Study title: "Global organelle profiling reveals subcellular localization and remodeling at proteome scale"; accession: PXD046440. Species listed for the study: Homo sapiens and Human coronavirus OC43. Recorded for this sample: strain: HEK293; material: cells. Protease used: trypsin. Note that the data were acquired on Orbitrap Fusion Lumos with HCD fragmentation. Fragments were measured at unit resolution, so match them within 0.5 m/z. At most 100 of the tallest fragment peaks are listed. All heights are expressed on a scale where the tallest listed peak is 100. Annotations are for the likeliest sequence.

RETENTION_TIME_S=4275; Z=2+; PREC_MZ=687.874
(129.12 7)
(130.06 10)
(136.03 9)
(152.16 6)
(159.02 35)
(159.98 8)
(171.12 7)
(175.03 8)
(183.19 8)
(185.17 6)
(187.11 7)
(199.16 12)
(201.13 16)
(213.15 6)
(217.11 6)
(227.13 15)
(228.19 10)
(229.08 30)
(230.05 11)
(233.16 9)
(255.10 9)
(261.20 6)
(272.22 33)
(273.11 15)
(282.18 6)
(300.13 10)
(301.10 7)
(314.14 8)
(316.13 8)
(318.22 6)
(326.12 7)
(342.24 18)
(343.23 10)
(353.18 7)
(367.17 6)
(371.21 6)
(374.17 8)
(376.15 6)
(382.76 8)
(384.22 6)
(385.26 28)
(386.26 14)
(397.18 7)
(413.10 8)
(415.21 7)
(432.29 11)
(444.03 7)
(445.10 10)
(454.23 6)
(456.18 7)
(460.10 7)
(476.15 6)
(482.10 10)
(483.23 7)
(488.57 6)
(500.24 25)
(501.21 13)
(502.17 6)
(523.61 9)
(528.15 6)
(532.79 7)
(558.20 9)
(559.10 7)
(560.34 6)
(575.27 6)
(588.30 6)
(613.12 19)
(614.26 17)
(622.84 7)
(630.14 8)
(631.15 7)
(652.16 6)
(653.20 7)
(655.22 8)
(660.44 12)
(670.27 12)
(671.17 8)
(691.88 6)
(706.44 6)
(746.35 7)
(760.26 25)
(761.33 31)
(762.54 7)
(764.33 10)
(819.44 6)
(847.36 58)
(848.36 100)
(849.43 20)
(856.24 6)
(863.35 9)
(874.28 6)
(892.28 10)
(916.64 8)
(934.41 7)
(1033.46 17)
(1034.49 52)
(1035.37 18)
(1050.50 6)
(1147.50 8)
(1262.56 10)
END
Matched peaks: 175.03 y1 +R, 272.22 y2 +P, 385.26 y3 +I, 500.24 y4 +D, 613.12 y5 +L, 760.26 y6 +F, 847.36 y7 +S, 1033.46 y8 +W, 229.08 b2 +LD, 342.24 b3 +L, 528.15 b4 +W, 255.10 y2-NH3, 367.17 y3-H2O, 201.13 a2, 314.14 a3, 159.02 imm W
Candidates:
#1 LDLWSFLDIPR, probability 99%
Chemical formula: C66H99N15O17 | Share of listed intensity explained: 28% | Cleavages seen: 9 of 10 | From protein: Neuroepithelial cell-transforming gene 1 protein (NET1, Q7Z628) | Location: 302-312 | Protein's organism: Homo sapiens